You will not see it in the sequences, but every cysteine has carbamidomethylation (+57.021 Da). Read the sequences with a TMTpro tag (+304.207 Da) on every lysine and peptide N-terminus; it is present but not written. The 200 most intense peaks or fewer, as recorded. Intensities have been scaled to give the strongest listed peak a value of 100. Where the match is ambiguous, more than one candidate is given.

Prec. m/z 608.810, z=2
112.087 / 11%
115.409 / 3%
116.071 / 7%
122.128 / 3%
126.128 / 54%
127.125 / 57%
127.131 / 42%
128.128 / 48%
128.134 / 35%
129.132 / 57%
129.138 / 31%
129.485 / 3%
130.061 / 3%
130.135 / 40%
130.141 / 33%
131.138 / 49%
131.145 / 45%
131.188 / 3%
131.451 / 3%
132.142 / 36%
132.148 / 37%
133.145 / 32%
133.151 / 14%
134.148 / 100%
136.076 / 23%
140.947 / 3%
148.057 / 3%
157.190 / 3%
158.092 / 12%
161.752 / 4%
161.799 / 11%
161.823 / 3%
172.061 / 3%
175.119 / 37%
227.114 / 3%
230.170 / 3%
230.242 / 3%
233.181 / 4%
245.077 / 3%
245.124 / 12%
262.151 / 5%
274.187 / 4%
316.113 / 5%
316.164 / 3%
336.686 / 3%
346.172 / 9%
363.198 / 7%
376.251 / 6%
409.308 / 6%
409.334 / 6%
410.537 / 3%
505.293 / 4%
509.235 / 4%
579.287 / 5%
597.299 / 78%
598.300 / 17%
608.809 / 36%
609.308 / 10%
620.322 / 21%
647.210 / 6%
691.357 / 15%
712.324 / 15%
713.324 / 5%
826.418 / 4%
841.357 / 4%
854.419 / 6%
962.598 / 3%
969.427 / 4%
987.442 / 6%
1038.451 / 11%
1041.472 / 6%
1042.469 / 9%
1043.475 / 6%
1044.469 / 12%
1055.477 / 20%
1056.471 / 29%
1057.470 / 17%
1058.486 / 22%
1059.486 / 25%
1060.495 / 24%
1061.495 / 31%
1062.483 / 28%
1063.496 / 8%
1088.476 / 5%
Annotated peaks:
y1	175.119
y2	262.151
y3	363.198
y5	597.299
y6	712.324
b1	376.251
b2	505.293
b3	620.322
b4	691.357
b5	854.419
y1-NH3	158.092
y2-NH3	245.124
y3-NH3	346.172
y4-NH3	509.235
y5-H2O	579.287
p²⁺	608.809
int. ED	245.077
int. EDA	316.113
Imm-R-NH3	112.087
Imm-Y	136.076
tag reporter	126.128
tag reporter	127.125
tag reporter	127.131
tag reporter	128.128
tag reporter	128.134
tag reporter	129.132
tag reporter	129.138
tag reporter	130.135
tag reporter	130.141
tag reporter	131.138
tag reporter	131.145
tag reporter	132.142
tag reporter	132.148
tag reporter	133.145
tag reporter	133.151
tag reporter	134.148
y5 M+1	598.300
p²⁺ M+1	609.308
y6 M+1	713.324
Proposed peptide: AEDAYTSR
Reliability: 99%
Modifications: only the fixed ones
Bonds covered: 7 of 7
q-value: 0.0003
Species: Homo sapiens
Measured neutral mass: 1215.605 Da
Residues whose order the peaks leave open: none

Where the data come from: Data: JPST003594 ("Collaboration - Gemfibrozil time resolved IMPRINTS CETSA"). Derived from Homo sapiens. Conditions of this sample: strain: PC3; fraction: 18. Digestion: trypsin. Note that the data were acquired on Q Exactive with HCD fragmentation.